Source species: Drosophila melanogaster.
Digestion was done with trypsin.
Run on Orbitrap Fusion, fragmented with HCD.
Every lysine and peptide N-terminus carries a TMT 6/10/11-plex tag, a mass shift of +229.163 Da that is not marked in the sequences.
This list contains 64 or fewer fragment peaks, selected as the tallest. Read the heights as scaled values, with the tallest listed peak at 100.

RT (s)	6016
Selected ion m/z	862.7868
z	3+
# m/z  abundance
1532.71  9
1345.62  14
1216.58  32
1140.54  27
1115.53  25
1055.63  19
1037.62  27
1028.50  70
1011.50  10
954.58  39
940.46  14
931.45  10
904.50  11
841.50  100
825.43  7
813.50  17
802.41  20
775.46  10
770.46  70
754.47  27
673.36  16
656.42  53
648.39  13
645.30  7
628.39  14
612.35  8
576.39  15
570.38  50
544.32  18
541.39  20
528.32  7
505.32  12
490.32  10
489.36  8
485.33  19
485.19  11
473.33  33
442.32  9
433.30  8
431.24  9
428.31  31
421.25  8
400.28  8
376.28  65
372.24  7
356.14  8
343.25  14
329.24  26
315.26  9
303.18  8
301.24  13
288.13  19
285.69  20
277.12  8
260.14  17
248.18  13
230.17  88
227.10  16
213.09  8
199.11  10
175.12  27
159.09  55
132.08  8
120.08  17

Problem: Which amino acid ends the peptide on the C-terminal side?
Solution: The residue is arginine (R).

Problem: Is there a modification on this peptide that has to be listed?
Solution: Modifications to report: none.

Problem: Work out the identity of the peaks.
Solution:
y1 +R 175.12
y2 +Q 303.18
y3 +Q 431.24
y4 +L 544.32
y5 +E 673.36
y6 +E 802.41
y7 +E 931.45
y8 +P 1028.50
y9 +S 1115.53
y10 +T 1216.58
y11 +E 1345.62
b1 +V 329.24
b2 +V 428.31
b3 +L 541.39
b4 +D 656.42
b5 +N 770.46
b6 +A 841.50
b7 +I 954.58
b8 +T 1055.63
b8-H2O 1037.62
a1 301.24
a6 813.50
int(PE-CO) 199.11
int(PE) 227.10
int(TW-CO) 260.14
int(TW) 288.13
int(PEE) 356.14
int(PEEE) 485.19
imm W 159.09
whole tag 230.17

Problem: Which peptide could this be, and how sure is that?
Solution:
#1 VVLDNAITWETSPEEELQQR - good

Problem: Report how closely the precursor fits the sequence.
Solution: The deviation from the calculated m/z of 862.7798 is +8.1 ppm.

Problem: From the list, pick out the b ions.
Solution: b1, b2, b3, b4, b5, b6, b7 and b8.

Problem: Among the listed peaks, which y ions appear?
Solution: y1, y2, y3, y4, y5, y6, y7, y8, y9, y10 and y11.

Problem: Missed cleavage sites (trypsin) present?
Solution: Zero missed sites.